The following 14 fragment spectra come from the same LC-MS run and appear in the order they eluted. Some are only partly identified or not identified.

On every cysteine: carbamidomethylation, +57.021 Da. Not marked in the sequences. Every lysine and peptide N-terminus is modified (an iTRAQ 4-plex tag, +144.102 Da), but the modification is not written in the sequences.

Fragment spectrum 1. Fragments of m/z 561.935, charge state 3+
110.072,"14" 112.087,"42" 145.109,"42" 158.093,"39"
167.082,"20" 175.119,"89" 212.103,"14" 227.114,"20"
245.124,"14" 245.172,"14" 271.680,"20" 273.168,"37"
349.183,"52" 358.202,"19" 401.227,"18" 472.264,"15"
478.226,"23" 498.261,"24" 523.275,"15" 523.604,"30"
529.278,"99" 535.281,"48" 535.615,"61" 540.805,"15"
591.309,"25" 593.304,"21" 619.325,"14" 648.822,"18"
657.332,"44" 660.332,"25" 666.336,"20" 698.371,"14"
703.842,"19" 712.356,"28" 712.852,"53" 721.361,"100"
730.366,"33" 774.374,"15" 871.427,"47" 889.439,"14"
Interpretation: QQASRPNS[+79.9663]LESSR [0.99]
Fragment ions: 112.09 (imm(R-NH3)), 145.11 (whole tag), 158.09 (y1-NH3), 175.12 (y1), 212.10 (internal-PN), 245.12 (y2-NH3), 245.17 (a1), 273.17 (b1), 349.18 (y3), 358.20 (b5++), 401.23 (b2), 472.26 (b3), 478.23 (y4), 498.26 (b8-H3PO4++), 529.28 (prec-H3PO4+++), 591.31 (y5), 593.30 (y11-H3PO4++), 619.33 (b10-H3PO4++), 657.33 (y12-H3PO4++), 660.33 (y6-H3PO4), 698.37 (b5-NH3), 774.37 (y7-H3PO4), 871.43 (y8-H3PO4)

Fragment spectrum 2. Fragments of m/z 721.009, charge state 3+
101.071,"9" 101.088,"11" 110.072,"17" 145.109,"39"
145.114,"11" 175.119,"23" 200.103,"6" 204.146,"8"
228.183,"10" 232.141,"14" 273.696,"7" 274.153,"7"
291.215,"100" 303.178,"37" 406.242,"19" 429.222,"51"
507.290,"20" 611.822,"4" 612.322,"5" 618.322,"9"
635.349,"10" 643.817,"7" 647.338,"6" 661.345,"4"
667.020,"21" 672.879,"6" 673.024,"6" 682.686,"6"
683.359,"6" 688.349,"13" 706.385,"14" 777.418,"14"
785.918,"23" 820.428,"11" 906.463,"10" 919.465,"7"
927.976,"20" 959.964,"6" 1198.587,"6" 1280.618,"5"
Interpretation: SQS[+79.9663]PLRGGM[+15.9949]TEAAQTDK [0.98]
Fragment ions: 101.07 (imm(Q)), 145.11 (whole tag), 200.10 (internal-AQ), 204.15 (a1), 232.14 (b1), 291.22 (y1), 406.24 (y2), 429.22 (b3-H3PO4), 507.29 (y3), 618.32 (y4-NH3), 635.35 (y4), 643.82 (b11-H3PO4++), 688.35 (prec-H3PO4+++), 706.39 (y5), 777.42 (y6), 906.46 (y7)

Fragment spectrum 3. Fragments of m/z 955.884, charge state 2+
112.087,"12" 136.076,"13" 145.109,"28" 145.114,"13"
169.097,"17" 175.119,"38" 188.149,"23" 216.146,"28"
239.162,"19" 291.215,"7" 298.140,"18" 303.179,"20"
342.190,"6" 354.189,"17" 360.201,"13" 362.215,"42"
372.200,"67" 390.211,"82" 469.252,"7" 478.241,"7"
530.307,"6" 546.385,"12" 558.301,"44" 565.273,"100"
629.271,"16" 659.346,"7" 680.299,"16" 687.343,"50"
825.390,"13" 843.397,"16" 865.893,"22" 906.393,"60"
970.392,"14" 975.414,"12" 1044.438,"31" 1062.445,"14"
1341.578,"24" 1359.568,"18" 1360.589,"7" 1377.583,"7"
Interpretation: ASSPAESS[+79.9663]PEDSGYM[+15.9949]R [0.90]; alternatively ASSPAES[+79.9663]SPEDSGYM[+15.9949]R [0.10]
The doubt is over which residue is modified.
Fragment ions for the first candidate: 112.09 (imm(R-NH3)), 136.08 (imm(Y)), 145.11 (whole tag), 169.10 (internal-PA), 175.12 (y1), 188.15 (a1), 216.15 (b1), 298.14 (internal-PAE), 303.18 (b2), 362.22 (a3), 372.20 (b3-H2O), 390.21 (b3), 469.25 (b4-H2O), 478.24 (y4-CH4SO), 530.31 (a5), 558.30 (b5), 565.27 (y5-CH4SO), 629.27 (y5), 659.35 (a6), 680.30 (y6-CH4SO), 687.34 (b6), 843.40 (b8-H3PO4), 906.39 (y8-CH4SO), 970.39 (y8)

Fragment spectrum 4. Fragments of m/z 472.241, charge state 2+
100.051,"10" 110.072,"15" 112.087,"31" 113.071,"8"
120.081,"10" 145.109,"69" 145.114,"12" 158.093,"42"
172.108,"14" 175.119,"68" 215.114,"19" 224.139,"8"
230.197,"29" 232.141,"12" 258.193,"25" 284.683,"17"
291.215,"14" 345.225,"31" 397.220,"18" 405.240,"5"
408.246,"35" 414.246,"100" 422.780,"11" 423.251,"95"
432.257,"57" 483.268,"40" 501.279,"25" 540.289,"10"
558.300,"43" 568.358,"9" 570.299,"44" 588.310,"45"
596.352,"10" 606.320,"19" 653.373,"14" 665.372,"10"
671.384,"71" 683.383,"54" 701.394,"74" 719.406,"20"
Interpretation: LSS[+79.9663]SLGR [0.40]; alternatively LSS[+79.9663]SGLR [0.25]; alternatively ISS[+79.9663]SLGR [0.20]; alternatively LS[+79.9663]SSLGR [0.10]
Fragment ions for the first candidate: 112.09 (imm(R-NH3)), 145.11 (whole tag), 158.09 (y1-NH3), 175.12 (y1), 215.11 (y2-NH3), 230.20 (a1), 232.14 (y2), 258.19 (b1), 345.23 (b2), 414.25 (b3-H3PO4), 423.25 (prec-H3PO4++), 432.26 (y4), 501.28 (b4-H3PO4), 588.31 (y6-H3PO4), 671.38 (b6-H3PO4)

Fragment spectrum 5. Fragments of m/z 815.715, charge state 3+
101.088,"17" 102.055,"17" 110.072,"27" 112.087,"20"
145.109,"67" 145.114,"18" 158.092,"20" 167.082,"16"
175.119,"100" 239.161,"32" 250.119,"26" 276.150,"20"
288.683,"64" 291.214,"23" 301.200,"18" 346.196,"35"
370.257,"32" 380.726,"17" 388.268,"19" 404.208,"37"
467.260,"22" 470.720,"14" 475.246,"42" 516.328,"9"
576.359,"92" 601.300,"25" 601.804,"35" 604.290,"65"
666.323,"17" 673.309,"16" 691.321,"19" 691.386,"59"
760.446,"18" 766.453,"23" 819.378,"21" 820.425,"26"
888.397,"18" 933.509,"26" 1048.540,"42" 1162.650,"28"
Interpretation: MQAESQS[+79.9663]PTNVDLEDKER [0.85]; alternatively MQAESQSPT[+79.9663]NVDLEDKER [0.15]
The doubt is over which residue is modified.
Fragment ions for the first candidate: 102.06 (imm(E)), 112.09 (imm(R-NH3)), 145.11 (whole tag), 158.09 (y1-NH3), 175.12 (y1), 276.15 (b1), 288.68 (y3++), 346.20 (y4++), 404.21 (b2), 467.26 (y6++), 475.25 (b3), 576.36 (y3), 604.29 (b4), 673.31 (b5-H2O), 691.32 (b5), 691.39 (y4), 819.38 (b6), 820.43 (y5), 888.40 (b7-H3PO4), 933.51 (y6), 1048.54 (y7)

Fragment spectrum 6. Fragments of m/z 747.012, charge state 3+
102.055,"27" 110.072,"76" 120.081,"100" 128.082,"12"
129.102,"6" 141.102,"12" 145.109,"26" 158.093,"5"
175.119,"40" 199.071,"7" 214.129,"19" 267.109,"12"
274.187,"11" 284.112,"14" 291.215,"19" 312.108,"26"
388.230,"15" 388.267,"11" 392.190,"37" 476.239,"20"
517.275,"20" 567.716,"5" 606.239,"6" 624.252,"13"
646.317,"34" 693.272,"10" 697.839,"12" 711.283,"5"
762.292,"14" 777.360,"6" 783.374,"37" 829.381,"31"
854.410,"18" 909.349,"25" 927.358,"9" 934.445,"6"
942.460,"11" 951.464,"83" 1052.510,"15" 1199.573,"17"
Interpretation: S[+79.9663]PTNSSEIFTPAHEENVR [0.99]
Fragment ions: 102.06 (imm(E)), 110.07 (imm(H)), 120.08 (imm(F)), 145.11 (whole tag), 158.09 (y1-NH3), 175.12 (y1), 267.11 (internal-HE), 274.19 (y2), 284.11 (a1), 312.11 (b1), 388.23 (y3), 392.19 (y6++), 476.24 (y8++), 517.28 (y4), 606.24 (b4-H2O), 624.25 (b4), 646.32 (y5), 693.27 (b5-H2O), 711.28 (b5), 783.37 (y6), 829.38 (b7-H3PO4), 854.41 (y7), 909.35 (b7-H2O), 927.36 (b7), 934.45 (y8-NH3), 942.46 (b8-H3PO4), 951.46 (y8), 1052.51 (y9), 1199.57 (y10)

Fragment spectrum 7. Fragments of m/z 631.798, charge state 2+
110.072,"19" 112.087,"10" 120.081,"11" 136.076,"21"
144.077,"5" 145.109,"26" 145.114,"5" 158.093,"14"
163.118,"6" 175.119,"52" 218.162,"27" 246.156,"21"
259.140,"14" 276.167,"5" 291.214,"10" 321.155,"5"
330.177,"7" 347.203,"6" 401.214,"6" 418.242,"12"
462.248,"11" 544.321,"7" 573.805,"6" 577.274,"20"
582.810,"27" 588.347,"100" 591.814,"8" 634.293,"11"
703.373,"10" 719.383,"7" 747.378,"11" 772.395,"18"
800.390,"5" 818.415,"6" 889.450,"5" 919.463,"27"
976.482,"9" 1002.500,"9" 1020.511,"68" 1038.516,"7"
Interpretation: TFS[+79.9663]DGLAATR [0.99]
Fragment ions: 112.09 (imm(R-NH3)), 120.08 (imm(F)), 145.11 (whole tag), 158.09 (y1-NH3), 175.12 (y1), 218.16 (a1), 246.16 (b1), 259.14 (y2-NH3), 276.17 (y2), 330.18 (y3-NH3), 347.20 (y3), 401.21 (y4-NH3), 418.24 (y4), 462.25 (b3-H3PO4), 577.27 (b4-H3PO4), 582.81 (prec-H3PO4++), 588.35 (y6), 634.29 (b5-H3PO4), 703.37 (y7), 747.38 (b6-H3PO4), 772.40 (y8-H3PO4), 818.42 (b7-H3PO4), 889.45 (b8-H3PO4), 919.46 (y9-H3PO4)

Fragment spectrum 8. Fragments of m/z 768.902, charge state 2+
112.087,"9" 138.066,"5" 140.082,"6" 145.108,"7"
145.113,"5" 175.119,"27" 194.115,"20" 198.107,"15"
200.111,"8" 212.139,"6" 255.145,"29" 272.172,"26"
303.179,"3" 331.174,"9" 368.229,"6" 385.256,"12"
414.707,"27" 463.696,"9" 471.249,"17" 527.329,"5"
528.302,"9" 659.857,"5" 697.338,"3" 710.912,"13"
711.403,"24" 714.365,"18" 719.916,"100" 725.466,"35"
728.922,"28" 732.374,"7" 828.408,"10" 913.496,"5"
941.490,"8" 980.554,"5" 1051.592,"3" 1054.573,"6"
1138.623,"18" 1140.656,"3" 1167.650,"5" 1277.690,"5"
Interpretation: RSAS[+79.9663]ADNLILPR [0.95]
Fragment ions: 112.09 (imm(R-NH3)), 145.11 (whole tag), 175.12 (y1), 255.15 (y2-NH3), 272.17 (y2), 368.23 (y3-NH3), 385.26 (y3), 414.71 (b7-H3PO4++), 463.70 (b7++), 471.25 (b8-H3PO4++), 528.30 (b4-H3PO4), 714.37 (b6-H3PO4), 719.92 (prec-H3PO4++), 725.47 (y6), 828.41 (b7-H3PO4), 941.49 (b8-H3PO4), 980.55 (y9-H3PO4), 1051.59 (y10-H3PO4), 1054.57 (b9-H3PO4), 1138.62 (y11-H3PO4), 1167.65 (b10-H3PO4)

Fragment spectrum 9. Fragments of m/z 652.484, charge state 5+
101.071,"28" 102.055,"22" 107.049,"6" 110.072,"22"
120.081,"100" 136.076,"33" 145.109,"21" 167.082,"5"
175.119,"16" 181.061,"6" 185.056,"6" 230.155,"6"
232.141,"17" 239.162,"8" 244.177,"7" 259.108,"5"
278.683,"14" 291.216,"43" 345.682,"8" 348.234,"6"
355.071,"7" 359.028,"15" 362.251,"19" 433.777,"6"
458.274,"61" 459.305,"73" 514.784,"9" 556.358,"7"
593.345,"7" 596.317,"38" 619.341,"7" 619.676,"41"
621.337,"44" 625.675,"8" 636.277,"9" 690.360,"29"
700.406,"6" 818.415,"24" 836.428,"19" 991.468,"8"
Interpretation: VVDYSQFQES[+79.9663]DDADEDYGRDSGPPAK [0.65]; alternatively VVDYS[+79.9663]QFQESDDADEDYGRDSGPPAK [0.20]
The doubt is over which residue is modified.
Fragment ions for the first candidate: 101.07 (imm(Q)), 102.06 (imm(E)), 120.08 (imm(F)), 136.08 (imm(Y)), 145.11 (whole tag), 230.16 (y3++), 244.18 (b1), 278.68 (y4++), 291.22 (y1), 362.25 (y2), 458.27 (b3), 459.31 (y3), 514.78 (y9++), 556.36 (y4), 593.35 (a4), 596.32 (y10++), 621.34 (b4), 690.36 (b5-H2O), 700.41 (y6), 818.42 (b6-H2O), 836.43 (b6)

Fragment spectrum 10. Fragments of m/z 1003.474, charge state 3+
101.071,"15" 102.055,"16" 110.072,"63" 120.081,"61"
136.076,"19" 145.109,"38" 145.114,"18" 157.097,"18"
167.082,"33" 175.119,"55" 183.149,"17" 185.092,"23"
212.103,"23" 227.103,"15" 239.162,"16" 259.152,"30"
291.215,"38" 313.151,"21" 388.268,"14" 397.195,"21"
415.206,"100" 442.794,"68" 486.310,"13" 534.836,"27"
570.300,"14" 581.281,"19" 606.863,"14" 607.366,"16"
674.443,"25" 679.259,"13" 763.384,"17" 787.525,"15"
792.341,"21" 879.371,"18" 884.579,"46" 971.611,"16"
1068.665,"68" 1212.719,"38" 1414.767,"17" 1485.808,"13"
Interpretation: NSS[+79.9663]PS[+79.9663]ISPNTSFASDGSPSPLGGIKR [0.75]; alternatively NS[+79.9663]SPS[+79.9663]ISPNTSFASDGSPSPLGGIKR [0.15]; alternatively NSS[+79.9663]PSIS[+79.9663]PNTSFASDGSPSPLGGIKR [0.10]
The doubt is over which residue is modified.
Fragment ions for the first candidate: 120.08 (imm(F)), 145.11 (whole tag), 157.10 (internal-SP-CO), 167.08 (internal-SP-H2O), 175.12 (y1), 185.09 (internal-SP), 212.10 (internal-PN), 259.15 (b1), 313.15 (internal-PNT), 415.21 (b3-H3PO4), 442.79 (y7++), 486.31 (y8++), 534.84 (y9++), 606.86 (y11++), 607.37 (y11++ 13C), 674.44 (y5), 679.26 (b5-H3PO4), 787.53 (y6), 792.34 (b6-H3PO4), 879.37 (b7-H3PO4), 884.58 (y7), 971.61 (y8), 1068.67 (y9), 1212.72 (y11), 1414.77 (y13), 1485.81 (y14)

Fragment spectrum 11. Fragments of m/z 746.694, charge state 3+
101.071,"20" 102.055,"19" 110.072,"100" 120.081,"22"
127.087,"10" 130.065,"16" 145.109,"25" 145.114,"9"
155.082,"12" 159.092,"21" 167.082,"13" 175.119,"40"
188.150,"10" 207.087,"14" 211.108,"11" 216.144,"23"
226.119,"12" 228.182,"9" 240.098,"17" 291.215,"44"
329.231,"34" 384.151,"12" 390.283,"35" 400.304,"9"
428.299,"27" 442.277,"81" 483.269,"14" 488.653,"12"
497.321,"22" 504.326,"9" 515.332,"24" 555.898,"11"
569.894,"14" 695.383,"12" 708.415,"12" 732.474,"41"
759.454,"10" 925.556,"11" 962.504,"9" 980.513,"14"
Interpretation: AIVSPFHS[+79.9663]PPSTPSS[+79.9663]PGIR [0.70]; alternatively AIVSPFHS[+79.9663]PPSTPS[+79.9663]SPGIR [0.10]; alternatively AIVSPFHS[+79.9663]PPST[+79.9663]PSSPGIR [0.05]
The doubt is over which residue is modified.
Fragment ions for the first candidate: 110.07 (imm(H)), 120.08 (imm(F)), 127.09 (internal-PG-CO), 145.11 (whole tag), 155.08 (internal-PG), 175.12 (y1), 188.15 (a1), 216.14 (b1), 329.23 (b2), 400.30 (a3), 428.30 (b3), 442.28 (y4), 483.27 (b8-H3PO4++), 497.32 (b4-H2O), 515.33 (b4), 695.38 (y7-H3PO4), 759.45 (b6), 980.51 (y10-H3PO4)

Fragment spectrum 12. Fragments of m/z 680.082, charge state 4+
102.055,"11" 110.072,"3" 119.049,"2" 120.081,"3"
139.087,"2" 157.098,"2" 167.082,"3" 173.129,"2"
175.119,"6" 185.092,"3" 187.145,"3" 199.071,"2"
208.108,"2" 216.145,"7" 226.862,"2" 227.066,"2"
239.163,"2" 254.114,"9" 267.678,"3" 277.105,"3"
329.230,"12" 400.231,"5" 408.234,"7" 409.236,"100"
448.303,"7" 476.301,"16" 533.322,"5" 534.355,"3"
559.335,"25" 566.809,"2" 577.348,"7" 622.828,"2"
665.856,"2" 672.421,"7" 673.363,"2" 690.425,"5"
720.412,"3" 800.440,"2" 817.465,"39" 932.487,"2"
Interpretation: ALFTLEDGDS[+79.9663]PSQSLDPGESKR [0.75]; alternatively ALFTLEDGDSPS[+79.9663]QSLDPGESKR [0.20]
The doubt is over which residue is modified.
Fragment ions for the first candidate: 102.06 (imm(E)), 120.08 (imm(F)), 157.10 (internal-PS-CO), 167.08 (internal-PS-H2O), 175.12 (y1), 185.09 (internal-PS), 216.15 (b1), 267.68 (y3++), 329.23 (b2), 400.23 (y6-H2O++), 409.24 (y6++), 448.30 (a3), 476.30 (b3), 534.36 (y3), 559.34 (b4-H2O), 566.81 (y9++), 577.35 (b4), 672.42 (b5-H2O), 690.43 (b5), 720.41 (y5), 800.44 (y6-NH3), 817.47 (y6), 932.49 (y7)

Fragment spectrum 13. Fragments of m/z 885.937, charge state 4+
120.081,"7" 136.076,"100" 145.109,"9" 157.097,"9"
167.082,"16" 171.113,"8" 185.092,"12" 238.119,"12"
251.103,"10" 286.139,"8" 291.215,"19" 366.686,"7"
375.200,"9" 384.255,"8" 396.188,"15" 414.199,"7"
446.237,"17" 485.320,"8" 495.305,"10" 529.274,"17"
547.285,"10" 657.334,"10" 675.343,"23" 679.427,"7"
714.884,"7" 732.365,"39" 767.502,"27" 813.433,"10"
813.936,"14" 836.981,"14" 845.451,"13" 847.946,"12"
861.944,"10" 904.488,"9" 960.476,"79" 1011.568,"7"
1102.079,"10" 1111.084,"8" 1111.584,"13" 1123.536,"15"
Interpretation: TEATQGLDYVPSAGTIS[+79.9663]PTSSLEEDKGFK [0.95]
Fragment ions: 120.08 (imm(F)), 136.08 (imm(Y)), 145.11 (whole tag), 157.10 (internal-PS-CO), 167.08 (internal-PS-H2O), 171.11 (internal-GL), 185.09 (internal-PS), 286.14 (internal-GLD), 291.22 (y1), 375.20 (b2), 384.26 (y4++), 414.20 (internal-QGLD), 446.24 (b3), 495.31 (y3), 529.27 (b4-H2O), 547.29 (b4), 657.33 (b5-H2O), 675.34 (b5), 732.37 (b6), 767.50 (y4), 813.43 (y12++), 813.94 (y12++ 13C), 845.45 (b7), 847.95 (y13-H3PO4++), 904.49 (y14-H3PO4++), 960.48 (b8), 1011.57 (y6), 1111.08 (y19-H3PO4++), 1111.58 (y19-H3PO4++ 13C), 1123.54 (b9)

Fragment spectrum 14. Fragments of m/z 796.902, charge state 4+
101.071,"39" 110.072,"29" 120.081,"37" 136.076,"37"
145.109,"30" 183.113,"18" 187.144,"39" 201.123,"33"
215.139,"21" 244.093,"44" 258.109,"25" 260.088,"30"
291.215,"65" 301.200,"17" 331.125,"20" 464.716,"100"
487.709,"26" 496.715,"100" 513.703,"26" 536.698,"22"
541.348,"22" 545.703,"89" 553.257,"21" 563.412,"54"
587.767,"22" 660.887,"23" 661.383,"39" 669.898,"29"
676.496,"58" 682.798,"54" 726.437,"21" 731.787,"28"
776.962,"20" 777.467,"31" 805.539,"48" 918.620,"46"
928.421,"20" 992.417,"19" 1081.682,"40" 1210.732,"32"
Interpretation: ARSM[+15.9949]DS[+79.9663]SDLSDGAVTLQEYLELKK [0.45]; alternatively ARSM[+15.9949]DSS[+79.9663]DLSDGAVTLQEYLELKK [0.25]; alternatively ARS[+79.9663]M[+15.9949]DSSDLSDGAVTLQEYLELKK [0.25]
The doubt is over which residue is modified.
Fragment ions for the first candidate: 101.07 (imm(Q)), 136.08 (imm(Y)), 145.11 (whole tag), 183.11 (internal-LS-H2O), 187.14 (internal-TL-CO), 201.12 (internal-LS), 215.14 (internal-TL), 244.09 (internal-DGA), 258.11 (internal-QE), 260.09 (internal-SDG), 291.22 (y1), 331.13 (internal-SDGA), 496.72 (b8-H3PO4++), 536.70 (b8-H2O++), 541.35 (y6++), 545.70 (b8++), 553.26 (b9-H3PO4++), 563.41 (y2), 660.89 (y8-H2O++), 669.90 (y8++), 676.50 (y3), 682.80 (b12-H3PO4++), 726.44 (y9++), 731.79 (b12++), 776.96 (y10++), 777.47 (y10++ 13C), 805.54 (y4), 918.62 (y5), 992.42 (b8-H3PO4), 1081.68 (y6), 1210.73 (y7)

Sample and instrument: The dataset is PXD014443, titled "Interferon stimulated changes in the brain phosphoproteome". The material is from Mus musculus. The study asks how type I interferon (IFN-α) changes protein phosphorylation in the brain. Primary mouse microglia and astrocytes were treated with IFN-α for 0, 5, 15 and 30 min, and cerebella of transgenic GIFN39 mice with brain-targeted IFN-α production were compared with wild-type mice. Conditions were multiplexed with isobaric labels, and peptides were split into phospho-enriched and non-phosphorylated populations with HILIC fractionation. Sample details: material: primary astrocytes; extract: singly phosphorylated peptides; fraction: 2. Digestion was done with trypsin. The mass spectrometer used for acquisition was Q Exactive.